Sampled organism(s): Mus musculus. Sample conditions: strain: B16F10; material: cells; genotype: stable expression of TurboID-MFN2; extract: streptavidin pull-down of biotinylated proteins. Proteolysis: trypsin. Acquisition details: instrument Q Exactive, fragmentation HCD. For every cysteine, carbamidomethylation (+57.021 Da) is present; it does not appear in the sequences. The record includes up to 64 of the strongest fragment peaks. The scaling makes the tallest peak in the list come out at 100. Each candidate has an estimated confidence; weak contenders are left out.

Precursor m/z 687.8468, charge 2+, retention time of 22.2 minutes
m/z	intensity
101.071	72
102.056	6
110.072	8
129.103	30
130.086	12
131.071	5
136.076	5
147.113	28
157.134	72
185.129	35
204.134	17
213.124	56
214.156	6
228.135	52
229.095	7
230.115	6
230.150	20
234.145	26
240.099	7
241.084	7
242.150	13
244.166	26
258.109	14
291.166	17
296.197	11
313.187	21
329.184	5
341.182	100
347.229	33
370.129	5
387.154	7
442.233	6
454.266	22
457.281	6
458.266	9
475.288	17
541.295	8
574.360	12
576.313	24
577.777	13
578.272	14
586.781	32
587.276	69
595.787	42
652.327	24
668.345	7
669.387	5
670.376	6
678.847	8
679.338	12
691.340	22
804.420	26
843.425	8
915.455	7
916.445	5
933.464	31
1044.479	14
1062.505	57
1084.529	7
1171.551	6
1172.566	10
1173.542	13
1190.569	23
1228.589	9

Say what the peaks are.
147.113 is y1 +K, 204.134 is y2 +G, 291.166 is y3 +S, 576.313 is y5 +RE, 691.340 is y6 +D, 804.420 is y7 +I, 933.464 is y8 +E, 1062.505 is y9 +E, 1190.569 is y10 +Q, 595.787 is y10²⁺, 652.327 is y11²⁺ +L, 185.129 is b2 +AL, 313.187 is b3 +Q, 442.233 is b4 +E, 1084.529 is b9, 1171.551 is b10 +S, 1228.589 is b11 +G, 129.103 is y1-H2O, 130.086 is y1-NH3, 915.455 is y8-H2O, 916.445 is y8-NH3, 1172.566 is y10-H2O, 1173.542 is y10-NH3, 586.781 is y10-H2O²⁺, 587.276 is y10-NH3²⁺, 577.777 is b10-NH3²⁺, 157.134 is a2, 678.847 is prec-H2O²⁺, 679.338 is prec-NH3²⁺, 214.156 is internal LQ-CO, 230.115 is internal QE-CO, 240.099 is internal QE-H2O, 242.150 is internal LQ, 258.109 is internal QE, 387.154 is internal QEE, 101.071 is Q immonium, 102.056 is E immonium

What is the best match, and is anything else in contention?
ALQEEIDRESGK (0.99)

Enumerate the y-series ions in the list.
y1, y2, y3, y5, y6, y7, y8, y9, y10 and y11.

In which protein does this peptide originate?
Lysine-rich nucleolar protein 1 (Knop1, Q9Z2Q2), residues 338 to 349.

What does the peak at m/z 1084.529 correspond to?
Identity of m/z 1084.529: b9 - the first 9 residues (ALQEEIDRE), charge 1+.

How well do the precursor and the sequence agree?
Against the calculated m/z of 687.8466, the error is +0.3 ppm.